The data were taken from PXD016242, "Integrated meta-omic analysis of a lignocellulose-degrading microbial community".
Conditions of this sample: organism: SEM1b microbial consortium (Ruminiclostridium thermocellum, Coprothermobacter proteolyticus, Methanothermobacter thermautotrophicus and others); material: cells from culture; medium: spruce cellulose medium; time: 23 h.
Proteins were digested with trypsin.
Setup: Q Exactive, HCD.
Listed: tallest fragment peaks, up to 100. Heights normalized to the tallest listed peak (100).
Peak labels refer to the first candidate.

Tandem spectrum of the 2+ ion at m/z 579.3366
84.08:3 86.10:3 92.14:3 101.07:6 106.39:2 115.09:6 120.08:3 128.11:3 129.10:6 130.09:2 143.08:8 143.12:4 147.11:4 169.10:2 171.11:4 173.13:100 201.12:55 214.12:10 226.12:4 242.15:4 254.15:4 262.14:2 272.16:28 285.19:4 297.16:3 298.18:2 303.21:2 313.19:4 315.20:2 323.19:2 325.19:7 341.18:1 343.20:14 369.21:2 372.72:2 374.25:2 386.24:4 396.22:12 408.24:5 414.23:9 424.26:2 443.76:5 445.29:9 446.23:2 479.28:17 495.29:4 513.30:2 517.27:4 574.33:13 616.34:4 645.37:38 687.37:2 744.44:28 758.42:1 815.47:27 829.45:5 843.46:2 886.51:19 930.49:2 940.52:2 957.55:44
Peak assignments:
84.08  imm. K-NH3
115.09  int(AA-CO)
129.10  y1-H2O
130.09  y1-NH3
143.08  int(AA)
143.12  int(VA-CO)
147.11  y1
171.11  int(VA)
173.13  a2
201.12  b2
214.12  int(AAA)
242.15  int(VAA)
254.15  b3-H2O
272.16  b3
303.21  y2
313.19  int(VAAA)
315.20  a4
323.19  y6++
325.19  b4-H2O
343.20  b4
372.72  y7++
374.25  y3
386.24  a5
396.22  b5-H2O
408.24  y8++
414.23  b5
443.76  y9++
445.29  y4
479.28  y10++
495.29  b6-H2O
513.30  b6
574.33  y5
645.37  y6
744.44  y7
815.47  y8
886.51  y9
940.52  y10-NH3
957.55  y10
Candidates:
- TVAAAVAEAARK (0.99)
Modifications: none | Formula: C49H88N16O16 | Theoretical neutral mass: 1156.6564 Da | Error: +1.9 ppm | Matched intensity: 89% | Source protein: Malic protein NAD-binding protein (Cthe_0344, A3DCA3) | Position in protein: 373-384 | Species: Acetivibrio thermocellus